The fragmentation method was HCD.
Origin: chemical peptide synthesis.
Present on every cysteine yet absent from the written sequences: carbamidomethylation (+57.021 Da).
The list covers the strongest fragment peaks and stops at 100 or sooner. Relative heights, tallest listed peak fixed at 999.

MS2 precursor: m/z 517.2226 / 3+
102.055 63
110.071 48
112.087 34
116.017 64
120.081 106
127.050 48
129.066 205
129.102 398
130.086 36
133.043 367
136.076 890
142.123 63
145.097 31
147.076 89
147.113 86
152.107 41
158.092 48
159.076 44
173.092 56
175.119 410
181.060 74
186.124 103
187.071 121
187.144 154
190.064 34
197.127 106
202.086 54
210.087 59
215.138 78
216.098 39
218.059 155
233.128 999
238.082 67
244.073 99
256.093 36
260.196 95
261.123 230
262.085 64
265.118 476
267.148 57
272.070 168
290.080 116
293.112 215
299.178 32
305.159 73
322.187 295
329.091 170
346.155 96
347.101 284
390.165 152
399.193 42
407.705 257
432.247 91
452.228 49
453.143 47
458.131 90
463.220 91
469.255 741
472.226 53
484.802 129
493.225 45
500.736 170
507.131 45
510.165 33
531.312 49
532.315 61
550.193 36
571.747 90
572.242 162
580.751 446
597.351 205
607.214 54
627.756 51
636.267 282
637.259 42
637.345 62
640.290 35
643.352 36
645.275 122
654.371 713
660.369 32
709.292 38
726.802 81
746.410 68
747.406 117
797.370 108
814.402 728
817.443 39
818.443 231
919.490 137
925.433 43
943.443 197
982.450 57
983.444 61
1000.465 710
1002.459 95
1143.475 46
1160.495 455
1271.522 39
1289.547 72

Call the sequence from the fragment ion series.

With m/z 517.2226 and charge 3+, the precursor has a neutral mass of 1548.646 Da.

Stepping through the y ions from the C-terminus, beginning from water plus a proton (19.018):
y1 175.119: +156.101 = R
y2 322.187: +147.068 = F
y3 469.255: +147.068 = F
y4 597.351: +128.096 = K
y5 654.371: +57.020 = G
y6 814.402: +160.031 = C(+57.02)
y7 943.443: +129.041 = E
y8 1000.465: +57.022 = G
y9 1160.495: +160.030 = C(+57.02)
y10 1289.547: +129.052 = E
Taking the last y ion from MH+ leaves 260.11 = perhaps L/I + M(+15.99), or P + Y (order unknown)

From a start of one proton (1.007), the b ions read from the N-terminal end:
b2 261.123: +260.116 = perhaps L/I + M(+15.99), or P + Y (order unknown)
b3 390.165: +129.042 = E
b4 550.193: +160.028 = C(+57.02)
b5 607.214: +57.021 = G

The steps fix <260.116>ECGECGKFFR, where a mass stands for residues that they leave open.

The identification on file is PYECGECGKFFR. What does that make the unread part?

260.116 Da is PY, whose residues add up to 260.116.
The peptide's calculated mass is 1548.649 Da.

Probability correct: 99%
Assigned peaks:
a2: 233.128
imm(Y): 136.076
y3: 469.255
y6: 814.402
y5: 654.371
y8: 1000.465
internal YE-CO: 265.118
y9: 1160.495
y9 2+: 580.751
y1: 175.119
imm(C(cam)): 133.043
y2: 322.187
internal ECG: 347.101
y10-H2O 2+: 636.267
y6 2+: 407.705
b2: 261.123
internal YE: 293.112
y4: 597.351
y7: 943.443
y8 2+: 500.736
internal ECG-H2O: 329.091
internal EC-H2O: 272.070
y9-NH3 2+: 572.242
internal CG: 218.059
b3: 390.165
y10 2+: 645.275
internal GE: 187.071
internal EC: 290.080
y6-NH3: 797.370
imm(F): 120.081
internal GK: 186.124
internal CGK: 346.155
y7-H2O 2+: 463.220
y9-H2O 2+: 571.747
y11 2+: 726.802
y2-NH3: 305.159
y10: 1289.547
internal EC-CO: 262.085
imm(E): 102.055
y5-NH3: 637.345
y8-NH3: 983.444
y8-H2O: 982.450
b5: 607.214
y7 2+: 472.226
y3-NH3: 452.228
y1-NH3: 158.092
internal YEC: 453.143
y9-NH3: 1143.475
internal CGEC: 507.131
internal CGKF: 493.225
internal GE-CO: 159.076
y7-H2O: 925.433
y6-NH3 2+: 399.193
y10-H2O: 1271.522
b4: 550.193
internal CG-CO: 190.064
imm(R-NH3): 112.087
internal YECG: 510.165
y4 2+: 299.178